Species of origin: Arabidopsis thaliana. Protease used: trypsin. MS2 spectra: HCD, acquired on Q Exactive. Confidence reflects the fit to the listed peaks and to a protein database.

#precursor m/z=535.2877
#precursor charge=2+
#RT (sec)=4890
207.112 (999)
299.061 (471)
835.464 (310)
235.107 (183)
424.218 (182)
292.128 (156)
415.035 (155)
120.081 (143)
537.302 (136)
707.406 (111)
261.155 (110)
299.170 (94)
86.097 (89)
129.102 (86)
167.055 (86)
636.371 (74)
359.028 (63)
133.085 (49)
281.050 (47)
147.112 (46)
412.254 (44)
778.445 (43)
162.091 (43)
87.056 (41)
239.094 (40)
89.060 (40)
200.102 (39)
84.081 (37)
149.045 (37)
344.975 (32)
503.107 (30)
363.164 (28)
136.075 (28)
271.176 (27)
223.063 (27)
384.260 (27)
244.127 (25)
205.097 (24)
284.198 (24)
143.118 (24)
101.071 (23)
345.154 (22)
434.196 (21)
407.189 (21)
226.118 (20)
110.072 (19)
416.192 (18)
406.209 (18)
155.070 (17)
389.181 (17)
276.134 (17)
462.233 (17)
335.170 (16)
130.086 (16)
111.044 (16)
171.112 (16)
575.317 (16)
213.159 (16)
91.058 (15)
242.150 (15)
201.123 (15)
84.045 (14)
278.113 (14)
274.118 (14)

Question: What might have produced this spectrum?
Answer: SFGAAVIYNK
P(correct): 99%

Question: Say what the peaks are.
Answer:
ion	m/z
a2	207.112
y8	835.464
b2	235.107
y3	424.218
b3	292.128
imm(F)	120.081
y4	537.302
y6	707.406
y2	261.155
internal-GAAV	299.170
imm(L/I)	86.097
y1-H2O	129.102
y5	636.371
y1	147.112
y7	778.445
imm(N)	87.056
internal-GAA	200.102
imm(K-NH3)	84.081
b4	363.164
imm(Y)	136.075
y2-NH3	244.127
internal-FG	205.097
internal-AVI	284.198
internal-AV-CO	143.118
b4-H2O	345.154
y3-NH3	407.189
b5-H2O	416.192
y3-H2O	406.209
internal-FGA	276.134
a4	335.170
y1-NH3	130.086
internal-AV	171.112
internal-VI	213.159
internal-AAV	242.150
internal-YN	278.113
b3-H2O	274.118